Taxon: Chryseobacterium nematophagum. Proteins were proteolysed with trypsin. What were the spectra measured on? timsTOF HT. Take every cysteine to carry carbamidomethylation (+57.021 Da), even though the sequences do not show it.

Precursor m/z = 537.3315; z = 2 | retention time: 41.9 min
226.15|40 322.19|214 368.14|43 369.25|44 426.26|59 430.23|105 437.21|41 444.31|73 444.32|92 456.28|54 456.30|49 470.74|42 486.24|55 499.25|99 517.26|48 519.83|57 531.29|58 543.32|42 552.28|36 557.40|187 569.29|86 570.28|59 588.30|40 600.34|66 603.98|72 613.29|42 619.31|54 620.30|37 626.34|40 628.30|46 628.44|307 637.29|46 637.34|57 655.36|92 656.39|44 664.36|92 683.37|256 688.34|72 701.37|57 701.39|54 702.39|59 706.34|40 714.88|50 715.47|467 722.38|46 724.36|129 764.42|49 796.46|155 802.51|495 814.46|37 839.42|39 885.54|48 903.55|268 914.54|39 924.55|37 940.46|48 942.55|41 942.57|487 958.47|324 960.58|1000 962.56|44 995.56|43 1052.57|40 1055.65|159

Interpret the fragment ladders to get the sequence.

A precursor at m/z 537.3315 with charge 2+ means a neutral mass of 1072.648 Da.

y fragments, read from the C-terminus, starting with one water and one proton (19.018):
y? 444.32: +425.30 = unidentified residues
y? 557.40: +113.08 = L/I
y? 628.44: +71.04 = A
y? 715.47: +87.03 = S
y? 802.51: +87.04 = S
y? 903.55: +101.04 = T
y? 960.58: +57.03 = G
MH+ - last y ion: 113.08 = L/I

Reading from the N-terminal end, the b series starts at a proton (1.007):
b? 517.26: +516.25 = unidentified residues
b? 701.39: +184.13 = a gap, perhaps A + L/I
b? 814.46: +113.07 = L/I
How far from the last b ion to MH+ minus water? 241.19 = a gap, perhaps K + L/I

b 701.39 plus y 444.32 differs from the neutral mass plus two protons by 71.05 = A

These singly charged ions give only part of the sequence: LGTSSALAL<241.19>. L stands for leucine or isoleucine, which have the same mass.

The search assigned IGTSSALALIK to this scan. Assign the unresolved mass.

The gap of 241.19 is IK, calculated 241.179.
Whole peptide: calculated 1072.649 Da, measured 1072.648.

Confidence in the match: very high, 99%
What each peak is:
y(4)	444.32
b(6)-H2O	499.25
b(6)	517.26
y(5)	557.40
y(6)	628.44
b(8)-H2O	683.37
b(8)	701.39
y(7)	715.47
b(9)-H2O	796.46
y(8)	802.51
b(9)	814.46
y(9)-H2O	885.54
y(9)	903.55
y(10)-H2O	942.57
y(10)	960.58